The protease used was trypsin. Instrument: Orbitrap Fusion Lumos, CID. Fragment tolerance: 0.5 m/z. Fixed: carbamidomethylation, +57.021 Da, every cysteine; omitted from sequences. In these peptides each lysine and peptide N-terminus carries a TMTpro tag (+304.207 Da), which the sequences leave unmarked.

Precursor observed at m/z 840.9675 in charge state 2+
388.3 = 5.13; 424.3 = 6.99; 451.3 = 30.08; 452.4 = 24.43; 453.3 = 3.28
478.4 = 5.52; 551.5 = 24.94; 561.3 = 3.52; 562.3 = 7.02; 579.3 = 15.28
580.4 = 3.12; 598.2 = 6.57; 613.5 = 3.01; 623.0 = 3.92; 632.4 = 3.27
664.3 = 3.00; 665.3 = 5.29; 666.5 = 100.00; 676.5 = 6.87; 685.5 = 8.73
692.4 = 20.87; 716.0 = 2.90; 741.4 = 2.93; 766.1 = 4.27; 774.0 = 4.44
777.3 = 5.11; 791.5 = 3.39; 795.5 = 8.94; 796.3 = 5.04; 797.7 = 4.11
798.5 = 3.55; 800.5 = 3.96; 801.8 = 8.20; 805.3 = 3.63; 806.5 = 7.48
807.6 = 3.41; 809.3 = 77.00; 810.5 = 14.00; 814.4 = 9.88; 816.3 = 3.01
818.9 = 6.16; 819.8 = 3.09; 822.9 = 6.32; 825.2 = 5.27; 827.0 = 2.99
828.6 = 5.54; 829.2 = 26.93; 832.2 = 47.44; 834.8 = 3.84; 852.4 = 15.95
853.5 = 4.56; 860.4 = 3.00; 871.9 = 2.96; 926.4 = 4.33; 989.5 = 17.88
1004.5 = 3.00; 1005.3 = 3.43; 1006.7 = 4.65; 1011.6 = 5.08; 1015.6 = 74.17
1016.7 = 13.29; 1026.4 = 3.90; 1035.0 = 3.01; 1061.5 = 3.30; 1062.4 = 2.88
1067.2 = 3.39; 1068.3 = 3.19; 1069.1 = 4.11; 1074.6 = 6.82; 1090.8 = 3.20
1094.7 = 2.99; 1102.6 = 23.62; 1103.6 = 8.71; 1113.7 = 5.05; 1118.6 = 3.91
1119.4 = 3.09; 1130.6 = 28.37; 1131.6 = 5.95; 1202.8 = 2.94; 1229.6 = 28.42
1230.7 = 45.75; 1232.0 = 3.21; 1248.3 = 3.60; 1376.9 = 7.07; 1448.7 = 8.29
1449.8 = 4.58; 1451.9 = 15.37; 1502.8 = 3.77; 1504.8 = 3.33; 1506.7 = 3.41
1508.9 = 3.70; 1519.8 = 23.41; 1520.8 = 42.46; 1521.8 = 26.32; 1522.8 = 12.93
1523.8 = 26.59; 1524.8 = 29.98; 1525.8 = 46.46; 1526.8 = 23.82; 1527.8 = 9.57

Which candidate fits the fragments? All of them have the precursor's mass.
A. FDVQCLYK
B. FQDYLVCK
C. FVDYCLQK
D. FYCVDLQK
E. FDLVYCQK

C

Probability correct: 99%
Peak labels:
451.3 → y1
579.3 → y2
692.4 → y3
852.4 → y4
1015.6 → y5
1130.6 → y6
1229.6 → y7
551.5 → b2
666.5 → b3
829.2 → b4
989.5 → b5
1102.6 → b6
1230.7 → b7
562.3 → y2-NH3
424.3 → a1
832.2 → prec-H2O++
580.4 → y2 13C
853.5 → y4 13C
1016.7 → y5 13C
1103.6 → b6 13C
1131.6 → y6 13C